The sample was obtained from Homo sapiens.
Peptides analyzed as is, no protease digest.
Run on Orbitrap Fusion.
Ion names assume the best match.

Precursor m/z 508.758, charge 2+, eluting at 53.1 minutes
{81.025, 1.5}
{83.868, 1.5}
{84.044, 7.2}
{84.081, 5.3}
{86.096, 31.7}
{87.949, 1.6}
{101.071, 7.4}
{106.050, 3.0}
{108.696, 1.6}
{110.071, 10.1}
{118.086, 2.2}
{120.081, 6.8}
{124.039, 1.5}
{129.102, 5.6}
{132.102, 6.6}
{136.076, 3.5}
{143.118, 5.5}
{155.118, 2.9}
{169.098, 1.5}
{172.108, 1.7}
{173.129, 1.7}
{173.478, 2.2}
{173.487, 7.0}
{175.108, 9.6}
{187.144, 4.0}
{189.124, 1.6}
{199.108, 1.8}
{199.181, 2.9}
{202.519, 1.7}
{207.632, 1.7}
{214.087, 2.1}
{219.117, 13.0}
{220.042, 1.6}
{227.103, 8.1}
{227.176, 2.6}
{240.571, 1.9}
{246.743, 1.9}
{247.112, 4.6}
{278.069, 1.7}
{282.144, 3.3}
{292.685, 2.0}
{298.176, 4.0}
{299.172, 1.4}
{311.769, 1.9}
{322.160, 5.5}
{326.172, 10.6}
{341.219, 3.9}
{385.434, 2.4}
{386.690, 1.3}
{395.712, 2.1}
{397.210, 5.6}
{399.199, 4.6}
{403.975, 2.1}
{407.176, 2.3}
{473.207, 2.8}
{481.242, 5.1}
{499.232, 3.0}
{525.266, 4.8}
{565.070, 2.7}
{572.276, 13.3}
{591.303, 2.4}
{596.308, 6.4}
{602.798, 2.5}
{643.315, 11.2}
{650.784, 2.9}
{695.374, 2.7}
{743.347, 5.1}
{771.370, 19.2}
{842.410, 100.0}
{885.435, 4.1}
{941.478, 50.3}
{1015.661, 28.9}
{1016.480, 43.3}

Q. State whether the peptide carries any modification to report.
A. Yes, this peptide carries oxidation on M1.

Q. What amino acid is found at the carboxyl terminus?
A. Glycine (G).

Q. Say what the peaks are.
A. 175.11 = y2 +VG, 247.11 = b2 +M[+15.9949]V, 473.21 = b4 +PE, 572.28 = b5 +V, 643.32 = b6 +A, 771.37 = b7 +Q, 842.41 = b8 +A, 941.48 = b9 +V, 219.12 = a2, 199.11 = internal PE-CO, 227.10 = internal PE, 299.17 = internal VAQ, 326.17 = internal VPE, 397.21 = internal PEVA, 525.27 = internal PEVAQ, 596.31 = internal PEVAQA, 84.04 = Imm-E-H2O, 101.07 = Imm-Q

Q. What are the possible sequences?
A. M[+15.9949]VPEVAQAVG
Confidence: 0.99
Next best: none

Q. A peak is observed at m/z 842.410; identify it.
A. The peak at m/z 842.410 is b8: the first 8 residues (MVPEVAQA), charge 1+.

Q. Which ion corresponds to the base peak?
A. Ion: b8. m/z: 842.410. Corresponds to the first 8 residues (MVPEVAQA), charge 1+.

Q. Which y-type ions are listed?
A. y2.